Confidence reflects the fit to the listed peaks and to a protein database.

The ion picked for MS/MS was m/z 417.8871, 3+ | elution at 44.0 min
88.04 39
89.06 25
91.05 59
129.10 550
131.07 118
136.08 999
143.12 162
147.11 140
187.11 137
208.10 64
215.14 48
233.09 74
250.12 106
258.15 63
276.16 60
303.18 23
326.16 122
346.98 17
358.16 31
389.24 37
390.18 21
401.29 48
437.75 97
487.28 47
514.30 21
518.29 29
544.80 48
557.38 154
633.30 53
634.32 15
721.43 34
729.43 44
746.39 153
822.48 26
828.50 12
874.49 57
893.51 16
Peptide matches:
1. YDVKLDEIEK	99%
Modified residues: none; Calculated mass: 1250.6394 Da; Intensity explained: 64%; Bonds covered: 9 of 9; Organism: Plasmodium falciparum; Measured neutral mass: 1250.639 Da; Order not fixed by the main ion series: none
Matched peaks:
immonium D: 88.04
y(1)-H2O: 129.10
immonium Y: 136.08
y(1): 147.11
y(2)-H2O: 258.15
y(2): 276.16
int LDE: 358.16
y(3): 389.24
y(7) 2+: 437.75
y(8) 2+: 487.28
y(4): 518.29
y(9) 2+: 544.80
y(5): 633.30
y(6): 746.39
y(7): 874.49

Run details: The origin of the sample is Plasmodium falciparum 3D7. Sample conditions: strain: 3D7. Digestion enzyme: trypsin. Fragmentation by HCD; spectra measured on Q Exactive HF-X.